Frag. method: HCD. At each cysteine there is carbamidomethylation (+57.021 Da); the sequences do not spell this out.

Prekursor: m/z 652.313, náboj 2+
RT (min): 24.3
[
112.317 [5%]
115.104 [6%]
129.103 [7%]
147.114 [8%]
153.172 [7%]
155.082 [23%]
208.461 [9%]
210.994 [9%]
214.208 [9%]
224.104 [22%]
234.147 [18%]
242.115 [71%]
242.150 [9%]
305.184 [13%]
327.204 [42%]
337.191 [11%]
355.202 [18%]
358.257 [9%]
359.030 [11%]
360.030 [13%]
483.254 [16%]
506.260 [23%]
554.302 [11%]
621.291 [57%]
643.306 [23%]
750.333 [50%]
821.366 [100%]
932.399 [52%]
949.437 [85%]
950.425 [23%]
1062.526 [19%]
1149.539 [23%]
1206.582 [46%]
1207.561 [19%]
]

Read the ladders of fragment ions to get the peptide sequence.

Since the precursor at m/z 652.313 has charge 2+, its neutral mass is 1302.611 Da.

y series, read from the C-terminus, starting from water plus a proton (19.018):
y1 147.114: +128.096 = K
y2 234.147: +87.033 = S
y3 305.184: +71.037 = A
y5 506.260: +201.076 = perhaps N + S (order unknown)
y6 621.291: +115.031 = D
y7 750.333: +129.042 = E
y8 821.366: +71.033 = A
y9 949.437: +128.071 = Q
y10 1062.526: +113.089 = L/I
y11 1149.539: +87.013 = S
Whole peptide (MH+) minus the last y ion: 154.08 = perhaps G + P (order unknown)

The b series is read from the N-terminus and starts from a proton (1.007):
b2 155.082: +154.075 = perhaps G + P (order unknown)
b3 242.115: +87.033 = S
b4 355.202: +113.087 = L/I
b5 483.254: +128.052 = Q
b6 554.302: +71.048 = A

These singly charged ions give only part of the sequence: (154.075 Da)SLQAED(201.076 Da)ASK. Leu and Ile weigh the same, so both are written L.

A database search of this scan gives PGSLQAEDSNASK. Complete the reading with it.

154.075 = PG (calculated 154.074)
201.076 = SN (calculated 201.075)
Whole peptide: calculated 1302.605 Da, measured 1302.611.

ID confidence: confident, 99%
Annotation: y1-H2O+ at 129.103 | y1+ at 147.114 | b2+ at 155.082 | b3-H2O+ at 224.104 | y2+ at 234.147 | b3+ at 242.115 | int(LQ) at 242.150 | y3+ at 305.184 | a4+ at 327.204 | b4-H2O+ at 337.191 | b4+ at 355.202 | b5+ at 483.254 | y5+ at 506.260 | b6+ at 554.302 | y6+ at 621.291 | parent-H2O++ at 643.306 | y7+ at 750.333 | y8+ at 821.366 | y9-NH3+ at 932.399 | y9+ at 949.437 | y10+ at 1062.526 | y11+ at 1149.539 | y12+ at 1206.582